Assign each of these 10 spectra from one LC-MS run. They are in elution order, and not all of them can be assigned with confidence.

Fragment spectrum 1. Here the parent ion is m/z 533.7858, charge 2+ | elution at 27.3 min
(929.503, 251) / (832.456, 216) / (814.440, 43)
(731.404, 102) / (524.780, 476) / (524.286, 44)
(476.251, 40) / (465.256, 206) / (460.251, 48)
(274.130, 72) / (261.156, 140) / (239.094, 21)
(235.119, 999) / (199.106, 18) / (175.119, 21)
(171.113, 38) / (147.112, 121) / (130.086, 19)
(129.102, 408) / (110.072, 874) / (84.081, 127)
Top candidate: HPTGTIAQNK (almost certain)
Ions assigned: imm(K-NH3) at 84.08 | imm(H) at 110.07 | y1-H2O+ at 129.10 | y1-NH3+ at 130.09 | y1+ at 147.11 | internal-PT-CO at 171.11 | internal-PT at 199.11 | b2+ at 235.12 | y2+ at 261.16 | y4+ at 460.25 | y9++ at 465.26 | precursor-H2O++ at 524.78 | y7+ at 731.40 | y8-H2O+ at 814.44 | y8+ at 832.46 | y9+ at 929.50

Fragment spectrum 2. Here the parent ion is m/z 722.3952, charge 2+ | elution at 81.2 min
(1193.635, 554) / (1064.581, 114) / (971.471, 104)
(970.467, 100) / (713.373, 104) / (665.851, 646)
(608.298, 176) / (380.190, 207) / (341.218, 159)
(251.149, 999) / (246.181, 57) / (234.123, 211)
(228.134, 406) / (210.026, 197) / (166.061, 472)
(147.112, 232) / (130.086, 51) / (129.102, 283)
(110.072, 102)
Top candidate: IHEEVEKFSVVK (almost certain)
Ions assigned: imm(H) at 110.07 | y1-H2O+ at 129.10 | y1-NH3+ at 130.09 | y1+ at 147.11 | y2+ at 246.18 | b2+ at 251.15 | b3+ at 380.19 | b5+ at 608.30 | y11++ at 665.85 | y9+ at 1064.58 | y10+ at 1193.64

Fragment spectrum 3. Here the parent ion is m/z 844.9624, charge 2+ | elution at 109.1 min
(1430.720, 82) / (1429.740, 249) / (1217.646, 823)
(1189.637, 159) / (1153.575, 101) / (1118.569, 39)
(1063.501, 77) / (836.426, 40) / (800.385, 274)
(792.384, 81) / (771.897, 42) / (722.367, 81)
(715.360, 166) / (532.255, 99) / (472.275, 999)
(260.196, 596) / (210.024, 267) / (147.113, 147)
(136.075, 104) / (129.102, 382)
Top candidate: ALREEYKEVVPDLK (highly likely)
Ions assigned: y1-H2O+ at 129.10 | imm(Y) at 136.08 | y1+ at 147.11 | y2+ at 260.20 | y4+ at 472.28 | b12++ at 715.36 | b13++ at 771.90 | b9+ at 1118.57 | b10+ at 1217.65 | b12+ at 1429.74

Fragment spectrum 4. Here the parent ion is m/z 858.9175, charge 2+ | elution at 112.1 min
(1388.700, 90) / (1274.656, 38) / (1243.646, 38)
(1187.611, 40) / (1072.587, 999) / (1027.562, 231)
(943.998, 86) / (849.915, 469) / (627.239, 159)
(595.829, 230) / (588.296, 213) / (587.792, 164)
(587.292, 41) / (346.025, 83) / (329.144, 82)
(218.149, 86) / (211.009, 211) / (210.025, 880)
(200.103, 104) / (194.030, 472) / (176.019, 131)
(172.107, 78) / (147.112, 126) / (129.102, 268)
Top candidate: QAENSDPSDATLEVIK (highly likely)
Ions assigned: y1-H2O+ at 129.10 | y1+ at 147.11 | a2+ at 172.11 | b2+ at 200.10 | b3+ at 329.14 | b6-H2O+ at 627.24 | precursor-H2O++ at 849.92 | y10+ at 1072.59 | y11+ at 1187.61 | y12+ at 1274.66 | y13+ at 1388.70

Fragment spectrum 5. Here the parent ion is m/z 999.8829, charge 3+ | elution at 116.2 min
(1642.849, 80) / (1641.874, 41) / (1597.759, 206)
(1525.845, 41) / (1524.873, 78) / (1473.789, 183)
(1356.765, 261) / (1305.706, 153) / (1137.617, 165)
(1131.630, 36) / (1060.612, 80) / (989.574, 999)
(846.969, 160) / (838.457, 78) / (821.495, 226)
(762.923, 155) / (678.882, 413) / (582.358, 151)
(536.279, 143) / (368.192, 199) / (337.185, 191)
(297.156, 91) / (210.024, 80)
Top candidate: VEPIAKAEEVAPAPAPAPQAAPAPAAPAPVAK (highly likely)
Ions assigned: internal-APQ at 297.16 | internal-APAP at 337.19 | internal-APQA at 368.19 | internal-PAPQAA at 536.28 | y6+ at 582.36 | y15++ at 678.88 | y17++ at 762.92 | y9+ at 821.50 | b8+ at 838.46 | y19++ at 846.97 | y11+ at 989.57 | y12+ at 1060.61 | y13+ at 1131.63 | b11+ at 1137.62 | b13+ at 1305.71 | y15+ at 1356.77 | b15+ at 1473.79 | y17+ at 1524.87 | b17+ at 1641.87

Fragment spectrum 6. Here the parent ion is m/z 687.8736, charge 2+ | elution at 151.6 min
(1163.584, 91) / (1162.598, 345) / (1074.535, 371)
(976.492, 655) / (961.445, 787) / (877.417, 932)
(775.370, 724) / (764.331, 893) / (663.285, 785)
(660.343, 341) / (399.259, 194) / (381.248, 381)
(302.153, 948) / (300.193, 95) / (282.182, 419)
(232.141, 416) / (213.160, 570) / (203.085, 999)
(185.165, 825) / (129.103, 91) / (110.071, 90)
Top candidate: VLSVVLTGMGADGR (almost certain)
Ions assigned: a2+ at 185.17 | b2+ at 213.16 | y2+ at 232.14 | b3-H2O+ at 282.18 | b3+ at 300.19 | b4-H2O+ at 381.25 | b4+ at 399.26 | y7+ at 663.29 | y8+ at 764.33 | y9+ at 877.42 | y10+ at 976.49 | y12+ at 1162.60

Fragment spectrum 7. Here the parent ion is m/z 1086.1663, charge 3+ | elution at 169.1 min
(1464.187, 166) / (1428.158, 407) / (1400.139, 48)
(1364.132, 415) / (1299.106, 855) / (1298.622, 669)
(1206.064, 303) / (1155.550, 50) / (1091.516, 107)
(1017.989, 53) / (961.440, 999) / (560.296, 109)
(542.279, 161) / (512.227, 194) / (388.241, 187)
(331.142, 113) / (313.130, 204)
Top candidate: GSWAGAMGQTQFIPTTYNTHAVDFDGDGRR (highly likely)
Ions assigned: b3-H2O+ at 313.13 | b3+ at 331.14 | y3+ at 388.24 | b6-H2O+ at 512.23 | y5-H2O+ at 542.28 | y5+ at 560.30 | y17++ at 961.44 | y18++ at 1017.99 | y19++ at 1091.52 | y20++ at 1155.55 | y21++ at 1206.06 | y23++ at 1298.62 | y24++ at 1364.13 | y26++ at 1428.16

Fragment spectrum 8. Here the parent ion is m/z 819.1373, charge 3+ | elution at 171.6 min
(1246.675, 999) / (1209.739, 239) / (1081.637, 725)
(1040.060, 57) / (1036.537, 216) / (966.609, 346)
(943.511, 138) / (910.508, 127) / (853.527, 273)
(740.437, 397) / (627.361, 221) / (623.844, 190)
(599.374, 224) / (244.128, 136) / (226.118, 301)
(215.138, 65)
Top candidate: RNVSGIILLDKPLGFTSNAALQK (highly likely)
Ions assigned: internal-DK at 244.13 | y12++ at 623.84 | b6+ at 627.36 | b7+ at 740.44 | b8+ at 853.53 | b9+ at 966.61 | y10+ at 1036.54 | b10+ at 1081.64 | b11+ at 1209.74 | y12+ at 1246.68

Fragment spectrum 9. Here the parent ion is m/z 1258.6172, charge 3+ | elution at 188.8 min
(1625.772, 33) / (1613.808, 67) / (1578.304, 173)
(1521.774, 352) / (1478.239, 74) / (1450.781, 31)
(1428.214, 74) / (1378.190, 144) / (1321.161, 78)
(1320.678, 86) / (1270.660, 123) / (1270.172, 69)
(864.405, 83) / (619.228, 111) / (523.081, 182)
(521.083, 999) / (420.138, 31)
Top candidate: C[+57.0215]MQQALSTVDTPIDYLNTHGTSTPVGDVAEIKGVR (about even)
Ions assigned: b3+ at 420.14 | b5+ at 619.23 | y24++ at 1270.17 | y25++ at 1320.68 | y26++ at 1378.19 | y28++ at 1478.24 | y29++ at 1521.77 | y30++ at 1578.30 | y31++ at 1613.81

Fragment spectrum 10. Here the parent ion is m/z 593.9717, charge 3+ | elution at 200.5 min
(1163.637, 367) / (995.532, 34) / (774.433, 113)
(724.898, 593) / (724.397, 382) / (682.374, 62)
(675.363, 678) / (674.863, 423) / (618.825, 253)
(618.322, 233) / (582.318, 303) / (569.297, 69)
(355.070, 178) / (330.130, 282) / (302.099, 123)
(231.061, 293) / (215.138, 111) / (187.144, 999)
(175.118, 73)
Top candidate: TLDDATPAAELLAHWR (highly likely)
Ions assigned: y1+ at 175.12 | a2+ at 187.14 | b2+ at 215.14 | internal-DDA at 302.10 | y4+ at 569.30 | y10++ at 582.32 | y5+ at 682.37 | y8+ at 995.53 | y10+ at 1163.64

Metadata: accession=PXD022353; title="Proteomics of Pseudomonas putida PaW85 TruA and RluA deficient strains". Organism: Pseudomonas putida KT2440. The sample: strain: PaW85 (KT2440 isogenic); material: whole cells; genotype: wild type; medium: M9 glucose + casamino acids; time: mid-log phase. Protease used: trypsin. Instrument = LTQ Orbitrap XL.